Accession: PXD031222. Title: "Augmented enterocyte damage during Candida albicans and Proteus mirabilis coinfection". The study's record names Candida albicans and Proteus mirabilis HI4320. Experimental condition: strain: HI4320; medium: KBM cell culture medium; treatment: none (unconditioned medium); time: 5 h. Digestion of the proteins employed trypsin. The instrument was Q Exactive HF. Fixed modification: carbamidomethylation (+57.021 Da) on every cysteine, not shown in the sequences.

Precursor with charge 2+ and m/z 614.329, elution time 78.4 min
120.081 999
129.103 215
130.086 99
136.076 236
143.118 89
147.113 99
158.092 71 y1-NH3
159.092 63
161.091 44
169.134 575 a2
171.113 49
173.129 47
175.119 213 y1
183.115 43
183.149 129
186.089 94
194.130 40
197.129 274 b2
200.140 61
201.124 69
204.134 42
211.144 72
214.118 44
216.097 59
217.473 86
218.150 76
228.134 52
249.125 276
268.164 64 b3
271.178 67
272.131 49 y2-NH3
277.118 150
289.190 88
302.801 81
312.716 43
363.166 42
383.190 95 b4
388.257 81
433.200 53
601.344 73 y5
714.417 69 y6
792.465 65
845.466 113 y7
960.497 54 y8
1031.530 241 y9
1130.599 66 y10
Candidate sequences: {"PVADMLAQINR": "99%"}
Elemental formula: C52H90N16O16S; Bonds covered: 7 of 10; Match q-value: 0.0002; Protein: Probable ATPase (PMI0740, B4ET52); Residues: 132-142; Stretches of unproven order: A7-N10